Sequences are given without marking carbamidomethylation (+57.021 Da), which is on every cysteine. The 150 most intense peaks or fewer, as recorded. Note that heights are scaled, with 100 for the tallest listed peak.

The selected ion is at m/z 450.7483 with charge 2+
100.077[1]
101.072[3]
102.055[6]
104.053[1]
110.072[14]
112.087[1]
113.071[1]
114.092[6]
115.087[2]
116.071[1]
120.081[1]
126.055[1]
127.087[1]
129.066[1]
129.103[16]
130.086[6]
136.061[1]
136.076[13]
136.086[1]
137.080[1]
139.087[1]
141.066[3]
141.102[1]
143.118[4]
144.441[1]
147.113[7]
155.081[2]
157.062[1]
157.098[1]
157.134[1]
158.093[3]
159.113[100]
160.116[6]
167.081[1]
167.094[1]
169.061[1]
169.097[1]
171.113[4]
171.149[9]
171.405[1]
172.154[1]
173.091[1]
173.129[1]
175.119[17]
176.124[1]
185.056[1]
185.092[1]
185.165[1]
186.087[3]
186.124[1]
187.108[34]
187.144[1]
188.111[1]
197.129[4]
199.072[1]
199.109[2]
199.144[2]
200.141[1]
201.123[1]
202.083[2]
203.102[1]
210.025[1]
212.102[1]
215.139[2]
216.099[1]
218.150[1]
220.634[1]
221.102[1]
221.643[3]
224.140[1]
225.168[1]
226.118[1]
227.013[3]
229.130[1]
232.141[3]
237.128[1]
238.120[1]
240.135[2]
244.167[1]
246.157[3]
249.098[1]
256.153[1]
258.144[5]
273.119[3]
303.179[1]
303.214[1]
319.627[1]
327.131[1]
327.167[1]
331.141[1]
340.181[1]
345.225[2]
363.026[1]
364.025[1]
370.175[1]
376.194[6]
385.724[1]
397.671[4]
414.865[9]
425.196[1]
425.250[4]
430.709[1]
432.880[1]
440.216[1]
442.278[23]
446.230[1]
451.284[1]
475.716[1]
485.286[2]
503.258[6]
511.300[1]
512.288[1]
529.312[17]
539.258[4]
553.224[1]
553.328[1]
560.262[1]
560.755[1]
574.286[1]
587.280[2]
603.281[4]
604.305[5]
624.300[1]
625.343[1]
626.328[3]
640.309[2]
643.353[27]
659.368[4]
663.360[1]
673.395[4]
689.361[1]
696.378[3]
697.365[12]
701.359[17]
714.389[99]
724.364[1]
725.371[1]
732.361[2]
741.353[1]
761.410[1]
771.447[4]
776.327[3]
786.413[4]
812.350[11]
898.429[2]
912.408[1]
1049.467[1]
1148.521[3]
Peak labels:
- y1+ +R, 175.119
- y2+ +A, 246.157
- y3+ +V, 345.225
- y4+ +P, 442.278
- y4++, 221.643
- y5+ +S, 529.312
- y6+ +N, 643.353
- y7+ +A, 714.389
- b2+ +SV, 187.108
- b3+ +A, 258.144
- y1-NH3+, 158.093
- y2-NH3+, 229.130
- y4-NH3+, 425.250
- y5-H2O+, 511.300
- y5-NH3+, 512.288
- y5-H2O++, 256.153
- y6-H2O+, 625.343
- y6-NH3+, 626.328
- y7-H2O+, 696.378
- y7-NH3+, 697.365
- b2-H2O+, 169.097
- b3-H2O+, 240.135
- a2+, 159.113
- internal-VA-CO, 143.118
- internal-SP-CO, 157.098
- internal-SP-H2O, 167.081
- internal-VA, 171.113
- internal-SP, 185.092
- internal-AN, 186.087
- internal-PV, 197.129
- internal-NS, 202.083
- internal-ANS, 273.119
- internal-ANSP, 370.175
- R-NH3 immonium, 112.087
- a2+ iso1, 160.116
- y1+ iso1, 176.124
- b2+ iso1, 188.111
Peptide candidates: {"SVANSPVAR": "99%"}
Chemical formula: C37H65N13O13
Theoretical neutral mass: 899.4825 Da
Matched intensity: 61%
Neutral mass: 899.482 Da

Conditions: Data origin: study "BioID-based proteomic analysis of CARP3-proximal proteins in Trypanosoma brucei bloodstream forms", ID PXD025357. The sample under study is from Trypanosoma brucei. Sample details: material: cells; time: bloodstream form. The digestion used trypsin. Analysis was carried out on Q Exactive. Multiply charged fragments may be listed at their singly charged m/z, since the data were charge-deconvoluted.